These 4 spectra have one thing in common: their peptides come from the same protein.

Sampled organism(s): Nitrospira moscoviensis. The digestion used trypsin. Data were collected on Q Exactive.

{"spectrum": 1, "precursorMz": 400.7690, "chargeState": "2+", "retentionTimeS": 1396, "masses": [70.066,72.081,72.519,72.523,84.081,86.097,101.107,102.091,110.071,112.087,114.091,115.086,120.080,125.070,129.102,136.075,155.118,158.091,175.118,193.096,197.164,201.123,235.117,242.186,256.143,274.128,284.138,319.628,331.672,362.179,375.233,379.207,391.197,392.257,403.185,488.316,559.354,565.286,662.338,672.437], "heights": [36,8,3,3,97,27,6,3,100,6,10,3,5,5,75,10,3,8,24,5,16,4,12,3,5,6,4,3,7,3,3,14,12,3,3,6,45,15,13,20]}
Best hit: KIALSLR (99%)
Peaks accounted for: 84.081 (imm. K-17) | 86.097 (imm. L/I) | 101.107 (a1) | 112.087 (imm. R-17) | 158.091 (y1-17) | 175.118 (y1) | 242.186 (b2) | 375.233 (y3) | 392.257 (prec-17^2+) | 488.316 (y4) | 559.354 (y5) | 672.437 (y6)

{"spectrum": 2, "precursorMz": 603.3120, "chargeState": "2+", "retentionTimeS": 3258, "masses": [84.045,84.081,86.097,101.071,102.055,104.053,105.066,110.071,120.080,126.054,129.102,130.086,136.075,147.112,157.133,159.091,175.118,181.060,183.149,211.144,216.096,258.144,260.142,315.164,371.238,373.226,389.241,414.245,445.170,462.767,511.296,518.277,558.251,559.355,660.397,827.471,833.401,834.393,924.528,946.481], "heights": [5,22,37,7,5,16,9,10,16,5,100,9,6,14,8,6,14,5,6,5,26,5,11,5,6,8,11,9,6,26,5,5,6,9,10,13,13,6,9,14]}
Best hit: MKIWEELEK (99%)
Peaks accounted for: 84.045 (imm. E-18) | 84.081 (imm. K-17) | 86.097 (imm. L/I) | 102.055 (imm. E) | 104.053 (imm. M) | 129.102 (y1-18) | 130.086 (y1-17) | 147.112 (y1) | 159.091 (imm. W) | 258.144 (y2-18) | 260.142 (b2) | 373.226 (b3) | 389.241 (y3) | 445.170 (int(WEE)) | 518.277 (y4) | 558.251 (int(IWEE)) | 833.401 (y6) | 946.481 (y7)

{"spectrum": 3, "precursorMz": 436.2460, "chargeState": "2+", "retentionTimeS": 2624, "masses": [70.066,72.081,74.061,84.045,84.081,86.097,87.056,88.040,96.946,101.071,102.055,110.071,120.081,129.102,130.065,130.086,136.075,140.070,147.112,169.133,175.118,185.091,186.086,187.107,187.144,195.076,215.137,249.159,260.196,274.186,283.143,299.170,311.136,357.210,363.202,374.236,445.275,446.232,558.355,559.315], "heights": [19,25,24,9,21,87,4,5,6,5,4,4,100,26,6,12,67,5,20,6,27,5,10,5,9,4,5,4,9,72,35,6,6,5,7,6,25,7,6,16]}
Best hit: [Gln->pyro-Glu]-QTTLANLK (99%)
Peaks accounted for: 74.061 (imm. T) | 84.045 (a1) | 84.081 (imm. K-17) | 86.097 (imm. L/I) | 87.056 (imm. N) | 101.071 (imm. Q) | 129.102 (y1-18) | 130.086 (y1-17) | 147.112 (y1) | 185.091 (a2) | 195.076 (b2-18) | 260.196 (y2) | 299.170 (int(LAN)) | 357.210 (y3-17) | 374.236 (y3) | 445.275 (y4) | 558.355 (y5)

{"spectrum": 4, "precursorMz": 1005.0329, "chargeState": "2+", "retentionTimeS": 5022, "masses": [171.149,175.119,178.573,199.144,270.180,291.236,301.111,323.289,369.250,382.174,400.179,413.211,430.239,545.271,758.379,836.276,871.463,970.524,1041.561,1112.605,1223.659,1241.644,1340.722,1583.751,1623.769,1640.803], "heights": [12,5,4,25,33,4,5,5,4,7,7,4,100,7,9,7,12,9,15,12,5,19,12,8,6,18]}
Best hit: VVAVGDQVEAAVLNVDPASR (99%)
Peaks accounted for: 171.149 (a2) | 175.119 (y1) | 199.144 (b2) | 270.180 (b3) | 369.250 (b4) | 400.179 (int(VGDQ)) | 413.211 (y4-17) | 430.239 (y4) | 545.271 (y5) | 758.379 (y7) | 871.463 (y8) | 970.524 (y9) | 1041.561 (y10) | 1112.605 (y11) | 1223.659 (y12-18) | 1241.644 (y12) | 1340.722 (y13) | 1623.769 (y16-17) | 1640.803 (y16)

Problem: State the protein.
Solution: Small ribosomal subunit protein bS1 (rpsA, A0A0K2G782).

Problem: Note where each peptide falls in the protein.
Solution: MKIWEELEK (101-109), QTTLANLK (191-198), VVAVGDQVEAAVLNVDPASR (329-348), KIALSLR (523-529).

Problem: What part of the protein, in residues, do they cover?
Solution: They account for 44 of the protein's 569 residues (8%).